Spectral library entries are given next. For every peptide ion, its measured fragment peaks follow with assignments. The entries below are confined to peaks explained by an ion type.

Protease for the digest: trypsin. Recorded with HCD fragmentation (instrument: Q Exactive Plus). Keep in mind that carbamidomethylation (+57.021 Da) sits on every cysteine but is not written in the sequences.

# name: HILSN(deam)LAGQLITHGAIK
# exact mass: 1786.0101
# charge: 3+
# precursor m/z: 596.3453
129.065 144 = int(AG); 129.102 1000 = y1-H2O; 130.085 523 = y1-NH3; 147.112 709 = y1; 157.133 245 = int(LA-CO); 173.127 644 = int(LS-CO);
183.112 111 = int(LS-H2O); 185.127 178 = int(LA); 186.086 293 = int(GQ); 187.143 149 = int(IT-CO); 197.127 165 = int(IT-H2O); 199.179 302 = int(IL-CO);
201.122 492 = int(LS); 215.138 229 = int(IT); 223.154 704 = a2; 227.174 159 = int(IL); 229.116 149 = int(N(deam)L); 242.148 91 = int(QL);
251.148 511 = b2; 257.123 86 = int(AGQ); 260.195 199 = y2; 313.683 83 = y6++; 316.150 155 = int(LSN(deam)); 346.221 169 = b3-H2O;
364.232 106 = b3; 367.169 137 = int(THGA); 375.709 194 = b7++; 379.205 121 = int(HGAI); 388.253 328 = y4; 404.220 97 = b8++;
482.284 111 = y9-NH3++; 525.311 317 = y5; 566.290 668 = b5; 626.359 815 = y6; 651.382 145 = a6; 661.362 100 = b6-H2O;
679.374 772 = b6; 700.391 83 = b13++; 722.418 122 = y7-NH3; 739.444 682 = y7; 750.411 433 = b7; 807.433 225 = b8;
852.528 441 = y8; 917.471 83 = b9-H2O; 935.488 406 = b9; 963.560 90 = y9-NH3; 1020.577 124 = y10-NH3; 1037.604 318 = y10;
1048.574 125 = b10; 1108.640 149 = y11
Est. probability: 98%

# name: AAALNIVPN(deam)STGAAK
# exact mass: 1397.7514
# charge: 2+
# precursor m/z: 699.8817
115.086 65 = a2; 129.101 356 = y1-H2O; 130.086 82 = y1-NH3; 143.081 225 = b2; 147.112 180 = y1; 157.132 117 = int(AL-CO);
159.076 29 = int(TG); 185.127 51 = int(AL); 185.163 40 = int(IV-CO); 186.123 28 = a3; 197.127 30 = int(VP); 200.138 110 = y2-H2O;
201.122 43 = y2-NH3; 213.086 34 = int(PN(deam)); 213.159 29 = int(IV); 214.117 586 = b3; 218.149 46 = y2; 228.133 185 = int(LN);
230.113 24 = int(TGA); 256.164 30 = int(AAL); 299.169 111 = int(ALN); 299.206 153 = a4; 300.117 28 = int(PN(deam)S); 327.200 169 = b4;
341.216 122 = int(LNI); 346.207 84 = y4; 370.207 66 = int(AALN); 424.216 158 = b5-NH3; 440.283 100 = int(LNIV); 441.241 107 = b5;
447.255 49 = y5; 529.219 56 = int(PN(deam)STGA); 534.284 151 = y6; 537.297 37 = b6-NH3; 554.329 71 = b6; 649.312 39 = y7;
728.355 58 = y8-H2O; 746.362 1000 = y8; 827.417 36 = y9-H2O; 845.429 483 = y9; 958.513 148 = y10; 1072.554 243 = y11
Est. probability: 99%

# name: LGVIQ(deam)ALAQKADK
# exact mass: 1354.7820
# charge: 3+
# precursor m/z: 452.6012
101.071 131 = immonium Q; 129.102 1000 = y1-H2O; 130.086 383 = y1-NH3; 143.117 255 = a2; 147.112 485 = y1; 171.112 291 = b2;
262.137 87 = y2; 270.180 248 = b3; 314.169 169 = int(IQ(deam)A); 315.167 66 = y3-H2O; 333.174 103 = y3; 385.208 43 = int(Q(deam)ALA);
387.228 67 = y7++; 399.223 63 = int(GVIQ(deam)); 422.744 102 = y8++; 443.261 48 = y4-H2O; 461.271 138 = y4; 478.261 172 = y9-H2O++;
487.266 132 = y9++; 512.312 46 = b5; 543.807 178 = y10++; 565.325 43 = b6-H2O; 571.322 58 = y5-H2O; 572.299 89 = y5-NH3;
583.351 51 = b6; 589.329 137 = y5; 593.338 45 = y11++; 621.856 102 = y12++; 622.352 108 = y12++ M+1; 642.365 51 = y6-H2O;
660.363 447 = y6; 773.445 281 = y7; 844.483 422 = y8; 955.510 61 = y9-H2O; 973.525 338 = y9; 1086.616 64 = y10
Est. probability: 99%

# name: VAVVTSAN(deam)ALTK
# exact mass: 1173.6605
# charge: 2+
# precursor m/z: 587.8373
84.081 287 = immonium K-NH3; 86.096 1000 = immonium L/I; 129.101 510 = y1-H2O; 130.085 191 = y1-NH3; 143.117 169 = a2; 147.112 377 = y1;
171.111 276 = b2; 248.159 40 = y2; 270.179 141 = b3; 705.371 56 = y7; 806.420 169 = y8; 905.486 96 = y9
Est. probability: 90%